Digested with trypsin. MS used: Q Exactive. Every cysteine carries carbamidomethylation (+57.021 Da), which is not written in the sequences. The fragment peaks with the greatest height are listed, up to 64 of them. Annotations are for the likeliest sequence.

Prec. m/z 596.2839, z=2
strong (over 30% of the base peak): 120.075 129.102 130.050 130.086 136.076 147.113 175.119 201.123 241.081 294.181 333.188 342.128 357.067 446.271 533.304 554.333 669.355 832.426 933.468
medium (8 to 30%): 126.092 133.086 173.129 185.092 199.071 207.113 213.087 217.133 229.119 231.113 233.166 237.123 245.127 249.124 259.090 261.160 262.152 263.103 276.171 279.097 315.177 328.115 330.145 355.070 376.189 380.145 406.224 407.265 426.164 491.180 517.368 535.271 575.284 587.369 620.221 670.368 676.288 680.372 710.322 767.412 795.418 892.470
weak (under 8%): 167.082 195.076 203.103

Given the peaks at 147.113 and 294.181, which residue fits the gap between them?
Delta = 147.068; match: phenylalanine (F) (residue mass 147.068).

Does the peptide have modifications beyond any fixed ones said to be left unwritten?
Yes. The peptide carries the following: acetylation on the N-terminus.

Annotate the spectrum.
[(147.113, "y1+ +K"), (294.181, "y2+ +F"), (407.265, "y3+ +L"), (554.333, "y4+ +F"), (669.355, "y5+ +D"), (832.426, "y6+ +Y"), (933.468, "y7+ +T"), (130.050, "b1+ +[Acetyl]-S"), (259.090, "b2+ +E"), (129.102, "y1-H2O+"), (130.086, "y1-NH3+"), (276.171, "y2-H2O+"), (241.081, "b2-H2O+"), (342.128, "b3-H2O+"), (620.221, "b5-H2O+"), (233.166, "internal-FL-CO"), (261.160, "internal-FL"), (263.103, "internal-DF"), (279.097, "internal-YD"), (376.189, "internal-DFL"), (380.145, "internal-TYD"), (426.164, "internal-YDF"), (136.076, "Y immonium")]

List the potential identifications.
1) [Acetyl]-SETYDFLFK: 99%

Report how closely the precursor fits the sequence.
m/z calculated: 596.2821. Resulting error: +3.1 ppm.

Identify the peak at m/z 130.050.
The signal at m/z 130.050 corresponds to b1+, namely the first residue (S), charge 1+.

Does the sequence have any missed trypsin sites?
Zero.